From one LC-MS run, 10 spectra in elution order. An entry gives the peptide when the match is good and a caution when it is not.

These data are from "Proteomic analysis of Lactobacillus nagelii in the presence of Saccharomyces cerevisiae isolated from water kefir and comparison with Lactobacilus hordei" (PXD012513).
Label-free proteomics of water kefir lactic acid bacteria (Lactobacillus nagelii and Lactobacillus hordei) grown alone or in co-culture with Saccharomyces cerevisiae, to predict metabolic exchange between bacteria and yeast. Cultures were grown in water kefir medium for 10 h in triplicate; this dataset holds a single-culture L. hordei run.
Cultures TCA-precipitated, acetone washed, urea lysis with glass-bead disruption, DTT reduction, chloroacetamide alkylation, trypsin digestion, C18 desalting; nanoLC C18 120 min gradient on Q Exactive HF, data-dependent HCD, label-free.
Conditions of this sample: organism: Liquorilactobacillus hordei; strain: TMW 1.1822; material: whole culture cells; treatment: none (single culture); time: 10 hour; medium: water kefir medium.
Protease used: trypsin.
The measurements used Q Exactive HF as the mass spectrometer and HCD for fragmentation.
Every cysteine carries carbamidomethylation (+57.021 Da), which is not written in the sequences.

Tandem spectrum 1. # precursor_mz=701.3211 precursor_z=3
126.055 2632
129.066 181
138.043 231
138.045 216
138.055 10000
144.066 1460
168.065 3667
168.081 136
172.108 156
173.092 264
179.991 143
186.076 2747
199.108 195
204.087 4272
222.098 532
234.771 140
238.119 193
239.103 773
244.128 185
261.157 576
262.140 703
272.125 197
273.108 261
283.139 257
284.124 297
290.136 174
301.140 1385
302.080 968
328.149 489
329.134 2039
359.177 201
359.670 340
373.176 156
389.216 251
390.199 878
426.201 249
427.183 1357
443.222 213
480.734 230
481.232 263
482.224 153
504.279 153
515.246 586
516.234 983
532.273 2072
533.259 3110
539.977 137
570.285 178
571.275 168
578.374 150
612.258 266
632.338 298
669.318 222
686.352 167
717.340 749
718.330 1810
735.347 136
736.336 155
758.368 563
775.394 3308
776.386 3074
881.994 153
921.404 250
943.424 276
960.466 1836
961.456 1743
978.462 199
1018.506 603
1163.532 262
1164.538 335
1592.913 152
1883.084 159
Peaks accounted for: -
Possible sequences: no confident match

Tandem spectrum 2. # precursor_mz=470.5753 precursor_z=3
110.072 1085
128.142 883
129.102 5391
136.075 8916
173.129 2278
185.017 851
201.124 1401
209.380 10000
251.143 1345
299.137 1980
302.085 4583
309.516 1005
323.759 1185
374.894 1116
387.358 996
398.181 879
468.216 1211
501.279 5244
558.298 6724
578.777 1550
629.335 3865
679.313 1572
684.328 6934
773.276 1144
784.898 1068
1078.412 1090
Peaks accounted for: -
Possible sequences: none found

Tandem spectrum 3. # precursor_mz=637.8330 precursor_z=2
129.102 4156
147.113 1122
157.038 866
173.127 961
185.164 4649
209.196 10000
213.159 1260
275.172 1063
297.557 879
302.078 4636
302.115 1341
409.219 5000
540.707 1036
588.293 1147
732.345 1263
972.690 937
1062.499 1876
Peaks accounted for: 147.11 is y1 +K | 275.17 is y2 +Q | 732.35 is y6 | 1062.50 is y9 +DSK | 588.29 is y10²⁺ +L | 213.16 is b2 +VL | 129.10 is y1-H2O | 185.16 is a2
Possible sequences:
1. VLDSKDLNDQK 95%

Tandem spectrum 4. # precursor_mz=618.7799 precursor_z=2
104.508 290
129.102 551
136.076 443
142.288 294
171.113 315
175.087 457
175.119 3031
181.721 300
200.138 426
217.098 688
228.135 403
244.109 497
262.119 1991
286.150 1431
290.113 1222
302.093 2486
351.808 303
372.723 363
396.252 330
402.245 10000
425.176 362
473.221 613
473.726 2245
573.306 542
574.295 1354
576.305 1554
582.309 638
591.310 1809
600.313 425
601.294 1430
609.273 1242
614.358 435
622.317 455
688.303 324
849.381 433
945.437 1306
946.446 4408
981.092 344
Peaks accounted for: -
Possible sequences: none found

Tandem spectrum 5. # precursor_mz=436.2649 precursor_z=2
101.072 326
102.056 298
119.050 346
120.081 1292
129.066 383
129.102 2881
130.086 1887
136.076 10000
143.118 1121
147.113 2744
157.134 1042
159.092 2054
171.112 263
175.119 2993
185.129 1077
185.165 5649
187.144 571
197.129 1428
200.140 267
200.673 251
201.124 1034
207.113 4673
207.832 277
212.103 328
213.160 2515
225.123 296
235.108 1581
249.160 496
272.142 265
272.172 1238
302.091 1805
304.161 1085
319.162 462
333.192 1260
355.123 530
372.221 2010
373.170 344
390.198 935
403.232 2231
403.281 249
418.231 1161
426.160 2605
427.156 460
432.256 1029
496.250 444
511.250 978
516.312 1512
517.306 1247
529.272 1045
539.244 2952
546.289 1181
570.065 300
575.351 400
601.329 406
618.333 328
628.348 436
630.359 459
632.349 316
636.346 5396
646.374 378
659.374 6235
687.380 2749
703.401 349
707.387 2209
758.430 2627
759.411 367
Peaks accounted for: 147.11 is y1 +K | 390.20 is y3 +NE | 546.29 is y5 +GV | 659.37 is y6 +L | 213.16 is b2 +IV | 129.10 is y1-H2O | 130.09 is y1-NH3 | 373.17 is y3-NH3 | 185.17 is a2 | 102.06 is imm(E)
Possible sequences:
1. IVLGVNEK 90%

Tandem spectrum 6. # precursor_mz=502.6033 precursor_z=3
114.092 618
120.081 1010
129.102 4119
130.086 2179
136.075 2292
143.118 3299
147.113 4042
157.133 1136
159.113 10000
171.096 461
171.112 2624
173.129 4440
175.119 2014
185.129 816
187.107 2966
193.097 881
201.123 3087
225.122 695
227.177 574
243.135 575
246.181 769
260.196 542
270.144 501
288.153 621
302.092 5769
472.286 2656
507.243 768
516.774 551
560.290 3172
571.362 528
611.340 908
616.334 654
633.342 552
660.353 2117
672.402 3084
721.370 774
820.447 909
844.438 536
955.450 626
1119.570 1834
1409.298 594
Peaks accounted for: 147.11 is y1 +K | 260.20 is y2 +I | 288.15 is y5²⁺ +GEE | 1119.57 is y9 | 560.29 is y9²⁺ | 660.35 is y11²⁺ +SL | 187.11 is b2 +VS | 129.10 is y1-H2O | 130.09 is y1-NH3 | 159.11 is a2
Possible sequences:
1. VSSLQRIM[Oxidation]GEEIK 75%

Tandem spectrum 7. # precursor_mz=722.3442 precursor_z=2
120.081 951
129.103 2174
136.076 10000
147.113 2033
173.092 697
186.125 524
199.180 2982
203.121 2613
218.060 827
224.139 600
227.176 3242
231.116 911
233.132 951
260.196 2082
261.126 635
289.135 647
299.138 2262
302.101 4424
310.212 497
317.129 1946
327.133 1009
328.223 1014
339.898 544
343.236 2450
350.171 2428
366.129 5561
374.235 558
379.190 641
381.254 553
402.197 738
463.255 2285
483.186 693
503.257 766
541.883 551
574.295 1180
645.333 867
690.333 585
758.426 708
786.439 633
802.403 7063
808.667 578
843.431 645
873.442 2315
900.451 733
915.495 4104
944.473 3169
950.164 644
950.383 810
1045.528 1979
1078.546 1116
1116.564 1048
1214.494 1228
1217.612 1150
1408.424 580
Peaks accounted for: 147.11 is y1 +K | 260.20 is y2 +L | 374.24 is y3 +N | 802.40 is y7 | 915.50 is y8 +L | 1078.55 is y9 +Y | 366.13 is b3 +SDY | 129.10 is y1-H2O | 136.08 is imm(Y)
Possible sequences:
1. SDYYLGNEQNLK 85%
Probably co-isolated: LLTATADLAANQNK (2+), giving 227.18 is b2 | 328.22 is b3 | 503.26 is y4 | 574.30 is y5 | 645.33 is y6 | 873.44 is y8 | 944.47 is y9 | 1045.53 is y10 | 1116.56 is y11 | 1217.61 is y12

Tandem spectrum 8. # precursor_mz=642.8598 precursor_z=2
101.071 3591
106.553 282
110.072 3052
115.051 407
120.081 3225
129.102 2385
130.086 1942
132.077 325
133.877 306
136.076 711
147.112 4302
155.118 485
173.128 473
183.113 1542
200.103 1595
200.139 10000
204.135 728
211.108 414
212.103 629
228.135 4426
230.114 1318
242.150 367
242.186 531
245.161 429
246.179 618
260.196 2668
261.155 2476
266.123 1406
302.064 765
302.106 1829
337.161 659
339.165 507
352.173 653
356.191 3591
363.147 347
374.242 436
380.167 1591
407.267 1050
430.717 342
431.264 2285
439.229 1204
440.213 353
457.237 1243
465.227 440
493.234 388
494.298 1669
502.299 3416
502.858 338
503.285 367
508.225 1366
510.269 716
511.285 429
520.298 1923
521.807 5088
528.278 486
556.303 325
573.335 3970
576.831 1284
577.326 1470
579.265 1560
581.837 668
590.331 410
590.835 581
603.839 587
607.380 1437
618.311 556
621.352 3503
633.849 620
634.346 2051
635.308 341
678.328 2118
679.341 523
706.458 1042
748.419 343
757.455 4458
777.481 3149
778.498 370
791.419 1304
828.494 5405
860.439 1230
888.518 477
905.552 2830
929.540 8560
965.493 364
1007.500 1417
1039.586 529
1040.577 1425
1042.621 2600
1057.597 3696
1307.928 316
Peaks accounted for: -
Possible sequences: unknown

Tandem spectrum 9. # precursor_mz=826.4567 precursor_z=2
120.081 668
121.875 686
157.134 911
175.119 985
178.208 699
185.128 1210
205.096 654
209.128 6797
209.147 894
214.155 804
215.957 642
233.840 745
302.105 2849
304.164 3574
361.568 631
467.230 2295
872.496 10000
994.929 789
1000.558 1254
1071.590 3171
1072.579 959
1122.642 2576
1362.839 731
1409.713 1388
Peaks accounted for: -
Possible sequences: unassigned
Seems to contain ions of: GFVYIAQPPLYQVR (2+), giving 175.12 is y1 | 205.10 is b2 | 304.16 is b3 | 467.23 is b4 | 872.50 is y7 | 1000.56 is y8 | 1071.59 is y9

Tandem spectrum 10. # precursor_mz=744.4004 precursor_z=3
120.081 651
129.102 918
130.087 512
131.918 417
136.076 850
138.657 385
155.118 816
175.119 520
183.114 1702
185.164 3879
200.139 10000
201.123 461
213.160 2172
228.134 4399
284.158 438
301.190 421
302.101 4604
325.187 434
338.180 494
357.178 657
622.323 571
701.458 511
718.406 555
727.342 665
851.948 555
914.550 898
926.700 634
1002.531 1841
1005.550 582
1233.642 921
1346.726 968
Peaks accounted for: 718.41 is y6 | 1005.55 is y9 +SSL | 1233.64 is y11 +NN | 1346.73 is y12 +I | 851.95 is y15²⁺ +ENI | 1002.53 is y18²⁺ +STI | 228.13 is b2 +NL | 129.10 is y1-H2O | 130.09 is y1-NH3 | 200.14 is a2 | 183.11 is int. LS-H2O | 201.12 is int. LS | 357.18 is int. IEN
Possible sequences:
1. NLSTIENIINNSSLSENIKK 90%